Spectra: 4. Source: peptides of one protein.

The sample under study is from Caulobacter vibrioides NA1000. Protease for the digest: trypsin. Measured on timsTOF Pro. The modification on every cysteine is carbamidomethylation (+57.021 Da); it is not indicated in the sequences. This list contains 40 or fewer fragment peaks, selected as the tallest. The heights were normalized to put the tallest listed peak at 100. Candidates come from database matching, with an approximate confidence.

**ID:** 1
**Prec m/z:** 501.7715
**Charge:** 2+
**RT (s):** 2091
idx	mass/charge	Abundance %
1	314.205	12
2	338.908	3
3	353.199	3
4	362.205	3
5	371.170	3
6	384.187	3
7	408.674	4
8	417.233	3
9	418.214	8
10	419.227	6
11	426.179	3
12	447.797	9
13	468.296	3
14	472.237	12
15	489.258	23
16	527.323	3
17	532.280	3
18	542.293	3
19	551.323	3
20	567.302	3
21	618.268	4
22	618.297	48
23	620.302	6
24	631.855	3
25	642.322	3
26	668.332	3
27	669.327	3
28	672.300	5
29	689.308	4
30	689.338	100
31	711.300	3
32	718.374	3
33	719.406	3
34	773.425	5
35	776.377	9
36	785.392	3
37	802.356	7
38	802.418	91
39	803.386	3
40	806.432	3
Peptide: SILAEAGWR (confidence 99%)
Peaks accounted for:
y6: 689.338
y7: 802.418
y5: 618.297
y4: 489.258
b3: 314.205
y4-NH3: 472.237
y3: 418.214
y6-NH3: 672.300
y7-NH3: 785.392

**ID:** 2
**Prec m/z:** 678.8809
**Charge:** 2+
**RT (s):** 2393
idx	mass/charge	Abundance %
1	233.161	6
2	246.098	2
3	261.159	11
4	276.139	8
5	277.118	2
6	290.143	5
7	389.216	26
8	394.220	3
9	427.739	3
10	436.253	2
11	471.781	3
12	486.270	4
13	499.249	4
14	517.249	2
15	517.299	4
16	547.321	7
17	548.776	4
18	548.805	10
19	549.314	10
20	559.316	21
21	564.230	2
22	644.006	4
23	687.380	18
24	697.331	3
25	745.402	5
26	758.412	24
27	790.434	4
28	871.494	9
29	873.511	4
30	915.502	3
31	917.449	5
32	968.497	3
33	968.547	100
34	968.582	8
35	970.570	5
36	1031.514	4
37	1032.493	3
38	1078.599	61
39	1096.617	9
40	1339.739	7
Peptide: LFQPIAQAVVDR (confidence 99%)
Peaks accounted for:
b9: 968.547
y10-H2O: 1078.599
b3: 389.216
y7: 758.412
y5: 559.316
y6: 687.380
b2: 261.159
y10^2: 548.805
y8: 871.494
y10: 1096.617
a2: 233.161
y2: 290.143
b4: 486.270
y8-NH3^2: 427.739
y8^2: 436.253

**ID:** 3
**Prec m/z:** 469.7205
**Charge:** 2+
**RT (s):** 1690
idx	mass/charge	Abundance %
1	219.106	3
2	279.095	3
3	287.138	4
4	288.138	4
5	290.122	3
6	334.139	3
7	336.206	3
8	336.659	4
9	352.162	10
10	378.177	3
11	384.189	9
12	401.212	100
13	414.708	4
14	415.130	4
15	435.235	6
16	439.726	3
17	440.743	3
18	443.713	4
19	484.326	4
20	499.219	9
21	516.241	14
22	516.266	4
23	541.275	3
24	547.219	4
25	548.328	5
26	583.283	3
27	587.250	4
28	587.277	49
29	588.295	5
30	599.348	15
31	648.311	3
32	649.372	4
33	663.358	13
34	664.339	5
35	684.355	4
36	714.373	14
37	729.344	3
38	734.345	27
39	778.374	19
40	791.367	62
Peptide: FGFADPER (confidence 99%)
Peaks accounted for:
y3: 401.212
y7: 791.367
y5: 587.277
y6: 734.345
y4: 516.241
b3: 352.162
y4-NH3: 499.219
y3-NH3: 384.189
int FAD: 334.139

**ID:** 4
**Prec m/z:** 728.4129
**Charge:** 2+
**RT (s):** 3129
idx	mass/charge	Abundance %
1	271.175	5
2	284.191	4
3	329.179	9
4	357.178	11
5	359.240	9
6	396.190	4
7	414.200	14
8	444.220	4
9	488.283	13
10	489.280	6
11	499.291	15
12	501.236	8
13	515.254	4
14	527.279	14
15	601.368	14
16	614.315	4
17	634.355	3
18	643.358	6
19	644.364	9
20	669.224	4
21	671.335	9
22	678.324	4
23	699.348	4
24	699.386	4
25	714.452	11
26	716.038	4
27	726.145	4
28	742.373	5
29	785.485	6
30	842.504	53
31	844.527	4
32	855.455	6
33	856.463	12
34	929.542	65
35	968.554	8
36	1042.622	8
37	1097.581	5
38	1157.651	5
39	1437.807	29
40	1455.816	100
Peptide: AVGADISGALLELAR (confidence 99%)
Peaks accounted for:
parent: 1455.816
y9: 929.542
y8: 842.504
a6: 499.291
b5: 414.200
b6: 527.279
y5: 601.368
y4: 488.283
int GADI: 357.178
y6: 714.452
b8: 671.335
y3: 359.240
y10: 1042.622
y7: 785.485
y13^2: 643.358
b10: 855.455
y11: 1157.651
b9: 742.373
b12: 1097.581
b5-H2O: 396.190
b7: 614.315
y13-H2O^2: 634.355

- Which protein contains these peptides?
  Methyltransferase (CCNA_03610, A0A0H3CDJ7).

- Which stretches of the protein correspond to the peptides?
  LFQPIAQAVVDR (29-40), AVGADISGALLELAR (73-87), FGFADPER (185-192), SILAEAGWR (195-203).

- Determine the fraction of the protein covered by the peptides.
  Coverage: 44 of 276 residues, 16%.